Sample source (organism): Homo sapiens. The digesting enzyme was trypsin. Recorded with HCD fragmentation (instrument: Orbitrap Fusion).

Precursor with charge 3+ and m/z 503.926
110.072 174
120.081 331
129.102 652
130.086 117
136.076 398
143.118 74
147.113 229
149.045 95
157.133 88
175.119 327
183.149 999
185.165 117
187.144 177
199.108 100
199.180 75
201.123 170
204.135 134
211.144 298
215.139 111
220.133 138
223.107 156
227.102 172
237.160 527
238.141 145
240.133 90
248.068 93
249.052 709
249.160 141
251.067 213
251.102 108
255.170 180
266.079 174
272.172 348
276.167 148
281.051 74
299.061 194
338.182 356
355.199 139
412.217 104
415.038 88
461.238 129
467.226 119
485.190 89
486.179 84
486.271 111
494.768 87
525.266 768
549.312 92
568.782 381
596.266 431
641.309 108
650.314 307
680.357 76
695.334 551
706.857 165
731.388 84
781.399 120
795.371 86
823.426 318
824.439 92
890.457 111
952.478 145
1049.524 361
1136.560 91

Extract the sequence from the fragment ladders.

The 3+ precursor at m/z 503.926 corresponds to a neutral mass of 1508.756 Da.

y-ion series, C-terminus onward, starting at 19.018 (water plus a proton):
y1 175.119: +156.101 = R
y2 338.182: +163.063 = Y
y3 467.226: +129.044 = E
y4 596.266: +129.040 = E
y5 695.334: +99.068 = V
y6 823.426: +128.092 = K
y7 952.478: +129.052 = E
y8 1049.524: +97.046 = P
y9 1136.560: +87.036 = S
Gap between the last y ion and the whole peptide (MH+): 373.20 = residues left unassigned

Stepping through the b ions from the N-terminus, beginning from a proton (1.007):
b2 211.144: +210.137 = a gap that fits L/I + P (order open)
b4 461.238: +250.094 = a gap that fits C + F, or S + Y (order open)

Across the two ladders, b 211.144 to the complement of y 1136.560: 163.07 = Y

So far the sequence reads <gap 210.137>YSPEKVEEYR, with masses in place of the unread parts.

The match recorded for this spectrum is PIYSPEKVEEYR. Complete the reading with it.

210.137 = PI (calculated 210.137)
Calculated mass 1508.751 Da; observed 1508.756 Da.

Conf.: 99%
Peak assignments: imm(Y) = 136.076; y1 = 175.119; a2 = 183.149; internal PE-CO = 199.108; b2 = 211.144; internal YS-CO = 223.107; internal PE = 227.102; internal YS = 251.102; y2 = 338.182; internal PEK = 355.199; y6^2 = 412.217; b4 = 461.238; y3 = 467.226; y8^2 = 525.266; y9^2 = 568.782; y4 = 596.266; y10-H2O^2 = 641.309; y10^2 = 650.314; y5 = 695.334; y11^2 = 706.857; y6 = 823.426; y7 = 952.478; y8 = 1049.524; y9 = 1136.560